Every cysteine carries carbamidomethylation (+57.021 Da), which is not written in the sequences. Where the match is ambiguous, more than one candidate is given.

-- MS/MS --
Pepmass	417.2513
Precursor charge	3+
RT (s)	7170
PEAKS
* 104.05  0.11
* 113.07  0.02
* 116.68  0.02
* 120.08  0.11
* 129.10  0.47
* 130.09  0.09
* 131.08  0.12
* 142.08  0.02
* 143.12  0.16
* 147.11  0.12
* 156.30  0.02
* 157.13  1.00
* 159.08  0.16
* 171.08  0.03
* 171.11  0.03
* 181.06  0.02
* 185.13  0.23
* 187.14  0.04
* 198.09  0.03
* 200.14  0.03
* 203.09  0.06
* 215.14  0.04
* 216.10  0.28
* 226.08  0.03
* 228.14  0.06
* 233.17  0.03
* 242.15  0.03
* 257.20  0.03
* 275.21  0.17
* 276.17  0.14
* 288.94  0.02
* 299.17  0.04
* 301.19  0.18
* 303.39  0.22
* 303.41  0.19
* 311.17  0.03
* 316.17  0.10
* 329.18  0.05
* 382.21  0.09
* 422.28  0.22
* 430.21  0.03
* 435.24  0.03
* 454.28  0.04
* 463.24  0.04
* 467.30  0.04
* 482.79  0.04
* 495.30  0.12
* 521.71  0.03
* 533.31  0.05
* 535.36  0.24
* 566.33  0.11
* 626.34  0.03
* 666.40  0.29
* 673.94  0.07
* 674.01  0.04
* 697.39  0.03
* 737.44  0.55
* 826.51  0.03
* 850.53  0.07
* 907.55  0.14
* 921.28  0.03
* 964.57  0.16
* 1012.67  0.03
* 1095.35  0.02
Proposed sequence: ALTGGIAMLFKK, 99%
Modified residues: none
Chemical formula: C58H100N14O14S
Theoretical neutral mass: 1248.7264 Da
Share of listed intensity explained: 82%
Cleavages seen: 10 of 11
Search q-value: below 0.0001
Organism: Drosophila melanogaster
Observed mass: 1248.732 Da
Residues the ladder does not order: A1-L2
Ions assigned: 147.11 is y_1+, 275.21 is y_2+, 422.28 is y_3+, 535.36 is y_4+, 666.40 is y_5+, 737.44 is y_6+, 850.53 is y_7+, 907.55 is y_8+, 454.28 is y_8++, 964.57 is y_9+, 482.79 is y_9++, 533.31 is y_10++, 185.13 is b_2+, 129.10 is y_1-H2O+, 130.09 is y_1-NH3+, 257.20 is y_2-H2O+, 382.21 is b_5-H2O+, 495.30 is b_6-H2O+, 566.33 is b_7-H2O+, 157.13 is a_2+, 131.08 is internal TG-CO, 143.12 is internal GI-CO, 159.08 is internal TG, 171.11 is internal GI, 187.14 is internal LT-CO, 198.09 is internal TGG-H2O, 203.09 is internal AM, 215.14 is internal LT, 216.10 is internal TGG, 228.14 is internal GGI, 242.15 is internal GIA, 276.17 is internal FK, 299.17 is internal GGIA, 316.17 is internal IAM, 329.18 is internal LTGG, 463.24 is internal AMLF, 104.05 is Imm-M, 120.08 is Imm-F

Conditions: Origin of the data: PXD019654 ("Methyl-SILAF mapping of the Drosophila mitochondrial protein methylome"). The material is from Drosophila melanogaster. Proteins were cut into peptides with trypsin. The experiment used HCD for fragmentation.